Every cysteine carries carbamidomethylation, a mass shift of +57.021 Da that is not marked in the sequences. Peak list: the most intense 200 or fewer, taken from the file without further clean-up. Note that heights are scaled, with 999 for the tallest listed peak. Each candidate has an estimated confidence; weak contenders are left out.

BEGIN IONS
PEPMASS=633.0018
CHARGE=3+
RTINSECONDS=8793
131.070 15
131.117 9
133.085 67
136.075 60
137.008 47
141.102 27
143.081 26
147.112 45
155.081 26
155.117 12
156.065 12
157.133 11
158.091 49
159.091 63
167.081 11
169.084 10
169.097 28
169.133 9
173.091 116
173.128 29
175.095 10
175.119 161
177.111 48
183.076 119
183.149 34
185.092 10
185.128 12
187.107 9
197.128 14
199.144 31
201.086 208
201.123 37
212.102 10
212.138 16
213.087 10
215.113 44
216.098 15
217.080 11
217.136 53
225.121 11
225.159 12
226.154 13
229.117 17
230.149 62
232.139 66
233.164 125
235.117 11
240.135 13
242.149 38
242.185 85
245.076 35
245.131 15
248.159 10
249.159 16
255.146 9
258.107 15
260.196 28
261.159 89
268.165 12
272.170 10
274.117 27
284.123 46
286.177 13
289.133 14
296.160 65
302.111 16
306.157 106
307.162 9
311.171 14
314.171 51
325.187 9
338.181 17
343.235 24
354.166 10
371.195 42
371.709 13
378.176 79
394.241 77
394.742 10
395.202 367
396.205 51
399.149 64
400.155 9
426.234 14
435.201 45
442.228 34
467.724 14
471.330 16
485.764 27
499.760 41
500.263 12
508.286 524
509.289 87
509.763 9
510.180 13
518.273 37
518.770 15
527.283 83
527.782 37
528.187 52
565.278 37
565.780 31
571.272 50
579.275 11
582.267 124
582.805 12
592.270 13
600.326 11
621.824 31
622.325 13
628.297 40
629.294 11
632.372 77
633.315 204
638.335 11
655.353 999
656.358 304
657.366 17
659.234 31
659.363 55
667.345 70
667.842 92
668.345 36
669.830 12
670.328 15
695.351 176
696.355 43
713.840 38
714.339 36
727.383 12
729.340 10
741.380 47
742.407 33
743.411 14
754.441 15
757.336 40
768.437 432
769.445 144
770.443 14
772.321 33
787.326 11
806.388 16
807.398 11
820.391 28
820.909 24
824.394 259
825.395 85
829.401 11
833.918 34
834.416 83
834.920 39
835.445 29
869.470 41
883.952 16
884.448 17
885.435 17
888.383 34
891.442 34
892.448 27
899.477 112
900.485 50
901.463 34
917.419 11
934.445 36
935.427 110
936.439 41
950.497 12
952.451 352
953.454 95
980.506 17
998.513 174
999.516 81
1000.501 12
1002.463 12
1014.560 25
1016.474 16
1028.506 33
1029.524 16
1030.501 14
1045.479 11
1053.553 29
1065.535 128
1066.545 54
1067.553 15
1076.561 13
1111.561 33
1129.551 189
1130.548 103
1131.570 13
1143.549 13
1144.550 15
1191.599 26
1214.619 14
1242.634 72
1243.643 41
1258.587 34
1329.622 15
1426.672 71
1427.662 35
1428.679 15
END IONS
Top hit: LKTKPADDEMLFIYGR
Chance of being right: 0.99
Alternatives: none in contention
Formula: C86H137N21O25S
Monoisotopic mass: 1895.9815 Da
Precursor error: +1.1 ppm
Explained intensity: 52%
Bonds covered: 13 of 15
Marked peaks: imm(Y) (136.075), int(PA-CO) (141.102), y1-NH3 (158.091), int(PA) (169.097), y1 (175.119), int(KT-H2O) (212.138), y2-NH3 (215.113), int(DE-CO) (217.080), int(ML-CO) (217.136), b2-NH3 (225.159), int(KP) (226.154), int(KT) (230.149), y2 (232.139), int(LF-CO) (233.164), b2 (242.185), int(DE) (245.076), int(ML) (245.131), int(LF) (261.159), int(PAD) (284.123), b3 (343.235), y3-NH3 (378.176), y3 (395.202), y3 iso1 (396.205), int(PADD) (399.149), int(PADD) iso1 (400.155), b8-H2O++ (426.234), b4 (471.330), b9++ (499.760), b9++ iso1 (500.263), y4 (508.286), y4 iso1 (509.289), b10++ (565.278), b10++ iso1 (565.780), b11++ (621.824), b11++ iso1 (622.325), y5-NH3 (638.335), y5 (655.353), y5 iso1 (656.358), y5 iso2 (657.366), int(PADDEM) (659.234), b12++ (695.351), y12++ (713.840), y12++ iso1 (714.339), b7 (754.441), y6 (768.437), y6 iso1 (769.445), y6 iso2 (770.443), b8 (869.470), y7 (899.477), y7 iso1 (900.485), b9-H2O (980.506), b9 (998.513), b9 iso1 (999.516), b10 (1129.551), b10 iso1 (1130.548), y9 (1143.549), y9 iso1 (1144.550), b11 (1242.634), b11 iso1 (1243.643), y11 (1329.622), y12 (1426.672)

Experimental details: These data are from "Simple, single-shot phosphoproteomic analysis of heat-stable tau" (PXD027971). Organisms in this study: Macaca mulatta and Rattus norvegicus. Sample conditions: material: dorsolateral prefrontal cortex; time: 28.6 years of age; age group: aged; extract: heat-stable fraction, total lysate (unenriched). The digest was prepared with trypsin. The mass spectrometer used for acquisition was Q Exactive.